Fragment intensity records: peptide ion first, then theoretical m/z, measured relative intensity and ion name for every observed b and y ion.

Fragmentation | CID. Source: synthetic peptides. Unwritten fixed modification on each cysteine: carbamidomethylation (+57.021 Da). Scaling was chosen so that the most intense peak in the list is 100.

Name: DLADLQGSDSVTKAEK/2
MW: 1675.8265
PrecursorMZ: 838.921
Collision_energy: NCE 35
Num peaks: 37
276.1554 8 y(2)
300.1554 9 b(3)
347.1925 12 y(3)
415.1823 30 b(4)
439.2349 2 y(8)++
475.2875 8 y(4)
482.7509 6 y(9)++
511.2617 3 y(10)++
528.2664 17 b(5)
575.2910 6 y(11)++
576.3351 18 y(5)
631.8329 68 y(12)++
656.3250 20 b(6)
665.8279 8 b(13)++
675.4036 15 y(6)
689.3464 39 y(13)++
701.3464 8 b(14)++
713.3464 12 b(7)
724.8650 50 y(14)++
762.4356 58 y(7)
765.8677 20 b(15)++
781.4070 73 y(15)++
800.3785 23 b(8)
877.4625 23 y(8)
915.4054 14 b(9)
964.4946 26 y(9)
1002.4374 5 b(10)
1021.5161 100 y(10)
1101.5059 3 b(11)
1149.5746 32 y(11)
1202.5536 9 b(12)
1262.6587 15 y(12)
1330.6486 3 b(13)
1377.6857 8 y(13)
1401.6857 9 b(14)
1448.7228 3 y(14)
1530.7281 20 b(15)

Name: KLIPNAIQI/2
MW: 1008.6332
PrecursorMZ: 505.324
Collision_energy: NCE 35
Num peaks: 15
242.1863 15 b(2)
260.1605 13 y(2)
319.2052 1 b(6)++
355.2704 93 b(3)
373.2445 5 y(3)
375.7473 8 b(7)++
439.7766 47 b(8)++
444.2816 1 y(4)
452.3231 2 b(4)
566.3661 1 b(5)
637.4032 8 b(6)
655.3774 100 y(6)
750.4872 40 b(7)
768.4614 3 y(7)
878.5458 22 b(8)

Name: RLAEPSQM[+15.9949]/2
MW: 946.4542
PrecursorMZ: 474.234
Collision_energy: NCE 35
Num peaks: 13
166.0532 37 y(1)
270.1924 9 b(2)
294.1118 21 y(2)
327.6821 5 b(6)++
341.2296 88 b(3)
381.1439 9 y(3)
391.7114 7 b(7)++
470.2722 28 b(4)
567.3250 7 b(5)
607.2392 14 y(5)
654.3569 33 b(6)
678.2763 2 y(6)
782.4155 100 b(7)

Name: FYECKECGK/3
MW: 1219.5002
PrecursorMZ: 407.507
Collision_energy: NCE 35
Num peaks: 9
311.1390 24 b(2)
364.1649 5 y(3)
391.1702 43 y(6)++
440.1816 4 b(3)
455.6915 74 y(7)++
493.2075 5 y(4)
537.7046 100 b(8)++
621.3025 2 y(5)
781.3331 2 y(6)

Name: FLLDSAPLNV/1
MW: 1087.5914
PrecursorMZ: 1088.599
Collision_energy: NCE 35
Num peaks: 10
442.2660 100 y(4)
489.2708 6 b(4)
513.3031 10 y(5)
600.3351 5 y(6)
647.3399 25 b(6)
715.3621 5 y(7)
744.3926 3 b(7)
828.4462 8 y(8)
857.4767 10 b(8)
971.5197 20 b(9)

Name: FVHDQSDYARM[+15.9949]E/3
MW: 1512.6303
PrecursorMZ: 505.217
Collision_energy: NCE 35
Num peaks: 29
148.0604 6 y(1)
226.1021 1 y(3)++
247.1441 3 b(2)
250.1186 4 b(4)++
261.6207 10 y(4)++
295.0958 11 y(2)
314.1479 4 b(5)++
343.1523 30 y(5)++
357.6639 9 b(6)++
384.2030 7 b(3)
400.6658 11 y(6)++
415.1774 81 b(7)++
444.1818 10 y(7)++
451.1969 63 y(3)
496.7090 47 b(8)++
499.2299 19 b(4)
522.2341 84 y(4)
532.2276 18 b(9)++
565.7245 3 y(9)++
610.2782 21 b(10)++
627.2885 36 b(5)
634.2540 15 y(10)++
683.7959 76 b(11)++
685.2974 100 y(5)
714.3206 16 b(6)
800.3243 11 y(6)
829.3475 33 b(7)
887.3564 2 y(7)
992.4108 4 b(8)

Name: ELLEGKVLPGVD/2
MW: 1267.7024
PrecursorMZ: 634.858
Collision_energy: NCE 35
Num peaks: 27
233.1132 4 y(2)
243.1339 8 b(2)
290.1347 1 y(3)
356.2180 4 b(3)
385.2263 2 b(7)++
387.1874 100 y(4)
441.7684 2 b(8)++
457.2531 4 y(9)++
485.2606 7 b(4)
490.2948 5 b(9)++
500.2715 11 y(5)
513.7951 13 y(10)++
518.8055 10 b(10)++
542.2820 5 b(5)
568.3397 83 b(11)++
570.3372 11 y(11)++
599.3399 16 y(6)
670.3770 4 b(6)
727.4349 4 y(7)
769.4454 8 b(7)
784.4564 21 y(8)
882.5295 99 b(8)
913.4989 16 y(9)
979.5823 1 b(9)
1026.5830 11 y(10)
1036.6038 5 b(10)
1135.6721 1 b(11)

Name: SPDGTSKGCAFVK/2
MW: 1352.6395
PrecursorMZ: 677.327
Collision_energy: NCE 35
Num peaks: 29
246.1812 12 y(2)
300.1190 7 b(3)
357.1405 4 b(4)
365.6719 3 b(8)++
393.2496 9 y(3)
405.2206 1 y(7)++
448.7366 5 y(8)++
458.1881 11 b(5)
464.2867 7 y(4)
481.2058 3 b(10)++
499.2604 4 y(9)++
527.7711 100 y(10)++
545.2202 12 b(6)
554.7401 14 b(11)++
585.2846 64 y(11)++
604.2742 13 b(12)++
624.3174 14 y(5)
633.8110 29 y(12)++
681.3389 8 y(6)
730.3366 4 b(8)
809.4338 16 y(7)
890.3672 7 b(9)
896.4658 32 y(8)
961.4044 11 b(10)
997.5135 11 y(9)
1054.5350 30 y(10)
1108.4728 21 b(11)
1169.5619 11 y(11)
1207.5413 36 b(12)

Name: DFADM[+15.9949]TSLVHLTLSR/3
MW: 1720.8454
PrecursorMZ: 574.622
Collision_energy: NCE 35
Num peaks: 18
175.1190 1 y(1)
263.1026 14 b(2)
334.1397 5 b(3)
363.7165 4 y(6)++
413.2507 2 y(7)++
449.1667 2 b(4)
469.7927 6 y(8)++
476.2827 2 y(4)
513.3087 7 y(9)++
563.8326 14 y(10)++
589.3668 1 y(5)
596.2021 1 b(5)
637.3503 16 y(11)++
694.8638 38 y(12)++
697.2498 1 b(6)
726.4257 1 y(6)
730.3823 100 y(13)++
730.8582 58 b(13)++